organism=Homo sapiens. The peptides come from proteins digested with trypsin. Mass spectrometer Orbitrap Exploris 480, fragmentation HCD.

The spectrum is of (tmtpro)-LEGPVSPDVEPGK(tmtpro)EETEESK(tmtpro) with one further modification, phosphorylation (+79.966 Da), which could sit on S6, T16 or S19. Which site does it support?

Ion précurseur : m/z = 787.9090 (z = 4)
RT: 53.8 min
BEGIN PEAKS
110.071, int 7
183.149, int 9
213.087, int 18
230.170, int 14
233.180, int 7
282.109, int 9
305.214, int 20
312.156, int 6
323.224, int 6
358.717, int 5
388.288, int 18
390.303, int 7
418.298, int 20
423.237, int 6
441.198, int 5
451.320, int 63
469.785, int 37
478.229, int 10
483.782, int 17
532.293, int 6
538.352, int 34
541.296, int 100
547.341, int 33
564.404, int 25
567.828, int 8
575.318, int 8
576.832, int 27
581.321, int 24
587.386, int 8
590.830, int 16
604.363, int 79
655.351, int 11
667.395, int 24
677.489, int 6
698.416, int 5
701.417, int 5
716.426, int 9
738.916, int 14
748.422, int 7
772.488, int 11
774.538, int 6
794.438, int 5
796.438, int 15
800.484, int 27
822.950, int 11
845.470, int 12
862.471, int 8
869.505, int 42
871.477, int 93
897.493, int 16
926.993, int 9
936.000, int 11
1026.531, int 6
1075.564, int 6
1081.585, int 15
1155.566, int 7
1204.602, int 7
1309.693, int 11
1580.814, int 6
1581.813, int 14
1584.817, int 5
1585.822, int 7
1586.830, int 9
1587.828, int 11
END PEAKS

Answer: S6 ((tmtpro)-LEGPVS(ph)PDVEPGK(tmtpro)EETEESK(tmtpro)). On the basis of y10+++ at 581.321, y10++ at 871.477 and y5 at 897.493, the site that fits is S6, not T16. When tested against y2 at 538.352, y3 at 667.395 and y10++ at 871.477, the placement at S6 holds and the placement at S19 does not.

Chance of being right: 99%
Fragment assignments: {"871.477": "y10++", "604.363": "b3", "451.320": "y1", "869.505": "b6-H3PO4", "538.352": "y2", "547.341": "b2", "800.484": "b5", "667.395": "y3", "581.321": "y10+++", "305.214": "whole tag", "418.298": "b1", "213.087": "int PD", "897.493": "y5", "1081.585": "b8-H3PO4", "796.438": "y4", "845.470": "int PGK(tmtpro)EE", "936.000": "y11++", "1309.693": "b10-H3PO4", "772.488": "a5", "822.950": "y9++", "926.993": "y11-H2O++", "716.426": "int EPGK(tmtpro)", "862.471": "y10-H2O++", "587.386": "int PGK(tmtpro)", "390.303": "a1", "1155.566": "y7", "1026.531": "y6", "312.156": "int PDV", "794.438": "y8++", "441.198": "int PDVE", "701.417": "b4"}